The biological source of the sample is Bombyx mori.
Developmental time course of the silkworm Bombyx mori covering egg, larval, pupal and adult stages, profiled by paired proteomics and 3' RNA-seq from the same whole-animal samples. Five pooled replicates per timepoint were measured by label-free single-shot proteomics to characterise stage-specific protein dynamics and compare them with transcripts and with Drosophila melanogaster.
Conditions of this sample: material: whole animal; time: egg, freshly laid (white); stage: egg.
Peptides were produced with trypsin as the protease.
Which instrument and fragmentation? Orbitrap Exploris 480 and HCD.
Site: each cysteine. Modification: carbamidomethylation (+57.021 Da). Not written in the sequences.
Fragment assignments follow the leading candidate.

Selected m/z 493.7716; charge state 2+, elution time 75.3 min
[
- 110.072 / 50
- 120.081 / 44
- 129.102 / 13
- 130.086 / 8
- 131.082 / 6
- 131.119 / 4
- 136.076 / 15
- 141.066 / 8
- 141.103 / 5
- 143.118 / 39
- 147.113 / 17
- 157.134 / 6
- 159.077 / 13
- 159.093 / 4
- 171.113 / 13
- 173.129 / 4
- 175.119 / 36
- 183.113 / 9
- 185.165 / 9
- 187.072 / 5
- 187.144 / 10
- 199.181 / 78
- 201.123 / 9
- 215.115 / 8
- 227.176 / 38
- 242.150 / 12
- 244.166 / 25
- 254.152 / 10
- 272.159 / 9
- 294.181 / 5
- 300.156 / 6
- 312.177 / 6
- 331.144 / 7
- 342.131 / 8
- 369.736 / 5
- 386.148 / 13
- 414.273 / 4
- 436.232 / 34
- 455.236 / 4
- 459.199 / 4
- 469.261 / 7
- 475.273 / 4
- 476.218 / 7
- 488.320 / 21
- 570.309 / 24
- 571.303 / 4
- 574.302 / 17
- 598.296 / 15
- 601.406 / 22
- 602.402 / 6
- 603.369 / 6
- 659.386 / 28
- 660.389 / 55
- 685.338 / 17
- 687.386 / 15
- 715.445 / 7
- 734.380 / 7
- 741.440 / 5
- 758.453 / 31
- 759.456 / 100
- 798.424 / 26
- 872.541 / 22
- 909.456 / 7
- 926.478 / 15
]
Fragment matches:
- 244.17: y2
- 574.30: y5
- 147.11: y1
- 687.39: y6
- 159.08: a2
- 129.10: y1-H2O
- 272.16: a3
- 130.09: y1-NH3
- 300.16: b3
- 187.07: b2
- 414.27: y4
Best candidate: ADLICGLPK
Certainty: strong, 90%
Modified residues: only the fixed ones; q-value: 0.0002; Precursor neutral mass: 985.529 Da